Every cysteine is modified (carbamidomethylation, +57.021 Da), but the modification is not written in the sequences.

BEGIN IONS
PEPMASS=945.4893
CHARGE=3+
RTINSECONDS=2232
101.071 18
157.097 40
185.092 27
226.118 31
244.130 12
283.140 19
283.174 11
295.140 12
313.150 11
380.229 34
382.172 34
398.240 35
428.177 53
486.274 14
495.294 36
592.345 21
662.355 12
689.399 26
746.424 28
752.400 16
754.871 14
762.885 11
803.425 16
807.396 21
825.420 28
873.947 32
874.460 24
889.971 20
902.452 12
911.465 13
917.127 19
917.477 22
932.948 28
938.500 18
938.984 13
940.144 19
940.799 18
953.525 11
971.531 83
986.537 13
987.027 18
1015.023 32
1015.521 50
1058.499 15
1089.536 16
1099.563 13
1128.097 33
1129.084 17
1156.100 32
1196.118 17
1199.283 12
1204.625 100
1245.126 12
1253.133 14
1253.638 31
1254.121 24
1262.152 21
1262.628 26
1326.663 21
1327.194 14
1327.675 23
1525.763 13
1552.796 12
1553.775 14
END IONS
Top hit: SGGQPPPGQPKGPPPPGQPKNGGQPPPGQP
Confidence in the match: highly likely
Not ruled out: none
Mods: none
Elemental formula: C125H192N38O38
Monoisotopic mass: 2833.4260 Da
Bond coverage: 9 of 29
Observed mass: 2833.446 Da
Order not shown by the fragments: S1-Q4, P7-Q9, P10-K11, P15-G28, Q29-P30
Peak identities: y25++ 1204.625, y21++ 13C 1015.521, y18++ 873.947, y21++ 1015.023, y24++ 1156.100, y2-H2O+ 226.118, y26++ 13C 1253.638, y17++ 825.420, y3-H2O+ 283.140, imm(Q) 101.071, y25-NH3++ 1196.118, y26++ 1253.133, y19++ 902.452, y2+ 244.130, y16+ 1552.796

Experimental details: Origin (species): Homo sapiens. Fragmentation technique: HCD.